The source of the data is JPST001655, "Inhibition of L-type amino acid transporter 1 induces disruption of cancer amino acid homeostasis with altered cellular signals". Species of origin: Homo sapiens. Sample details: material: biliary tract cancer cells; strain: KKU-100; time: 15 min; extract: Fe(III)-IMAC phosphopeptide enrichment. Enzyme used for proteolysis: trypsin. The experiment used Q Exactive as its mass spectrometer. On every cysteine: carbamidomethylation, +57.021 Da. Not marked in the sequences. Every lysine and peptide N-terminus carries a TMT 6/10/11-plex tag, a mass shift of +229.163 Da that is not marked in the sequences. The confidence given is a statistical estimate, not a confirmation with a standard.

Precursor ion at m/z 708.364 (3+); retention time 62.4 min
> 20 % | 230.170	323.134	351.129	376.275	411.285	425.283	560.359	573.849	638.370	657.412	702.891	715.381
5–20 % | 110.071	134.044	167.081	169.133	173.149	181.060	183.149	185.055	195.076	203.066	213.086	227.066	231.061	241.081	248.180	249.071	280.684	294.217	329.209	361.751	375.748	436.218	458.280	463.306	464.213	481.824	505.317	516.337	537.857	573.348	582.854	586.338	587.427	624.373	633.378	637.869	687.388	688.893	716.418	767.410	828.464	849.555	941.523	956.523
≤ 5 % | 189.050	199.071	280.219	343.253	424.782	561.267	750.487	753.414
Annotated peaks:
376.275 y1
505.317 y2
633.378 y3
343.253 b1
458.280 b2
586.338 b3
715.381 b4
828.464 b5
956.523 b6
716.418 y4-H3PO4
941.523 y6-H3PO4
687.388 a4
230.170 whole tag
ID: LDQELQQPQT[Phospho]QEK
Match confidence: fairly confident
Other contenders: none
PTMs: phosphorylation on T10
Elemental formula: C82[13C]8H150N21[15N]2O33P
Calculated mass: 2122.0713 Da
Matched intensity: 20%
Backbone bonds with an ion: 9 of 12
Source protein: TP53-binding protein 1 (TP53BP1, Q12888)
Measured neutral mass: 2122.070 Da